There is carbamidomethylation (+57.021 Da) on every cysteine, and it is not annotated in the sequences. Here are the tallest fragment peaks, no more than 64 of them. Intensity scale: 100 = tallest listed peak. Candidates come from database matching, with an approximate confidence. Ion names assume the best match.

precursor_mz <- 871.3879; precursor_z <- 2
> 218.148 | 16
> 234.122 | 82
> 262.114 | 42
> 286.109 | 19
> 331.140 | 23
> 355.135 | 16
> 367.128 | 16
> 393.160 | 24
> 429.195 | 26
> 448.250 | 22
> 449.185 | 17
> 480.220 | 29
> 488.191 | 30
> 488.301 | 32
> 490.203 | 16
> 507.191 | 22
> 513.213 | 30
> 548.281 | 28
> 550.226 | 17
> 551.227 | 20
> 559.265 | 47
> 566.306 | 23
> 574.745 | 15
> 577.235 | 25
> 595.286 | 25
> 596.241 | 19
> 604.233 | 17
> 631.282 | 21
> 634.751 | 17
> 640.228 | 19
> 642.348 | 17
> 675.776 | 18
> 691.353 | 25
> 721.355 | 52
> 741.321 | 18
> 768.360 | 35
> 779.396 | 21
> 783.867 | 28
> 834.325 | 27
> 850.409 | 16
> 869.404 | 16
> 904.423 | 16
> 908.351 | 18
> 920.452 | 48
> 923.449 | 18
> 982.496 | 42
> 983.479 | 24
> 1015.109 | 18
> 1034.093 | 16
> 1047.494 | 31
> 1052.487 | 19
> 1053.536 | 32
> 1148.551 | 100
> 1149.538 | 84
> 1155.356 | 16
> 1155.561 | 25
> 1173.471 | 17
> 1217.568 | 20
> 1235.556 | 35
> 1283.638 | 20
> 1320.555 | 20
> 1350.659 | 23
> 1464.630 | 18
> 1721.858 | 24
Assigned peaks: {"218.148": "y2 +AK", "721.355": "y6", "920.452": "y8 +AQ", "1148.551": "y10 +PM", "1235.556": "y11 +S", "262.114": "b2 +NF", "393.160": "b3 +M", "1217.568": "y11-H2O", "234.122": "a2"}
Candidate: NFMNSPMAQADW(diox)VAK
Estimated confidence: 80%
Next best: none

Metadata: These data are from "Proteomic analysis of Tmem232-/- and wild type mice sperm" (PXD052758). Species of origin: Mus musculus. Sample conditions: material: sperm from caudal epididymis; time: 8 weeks old; multiplexed genotypes: Tmem232 knockout and wild type. The digesting enzyme was trypsin. Acquired on timsTOF Pro. The peak lists were processed by MaxQuant, which moves fragments of known charge to their 1+ m/z.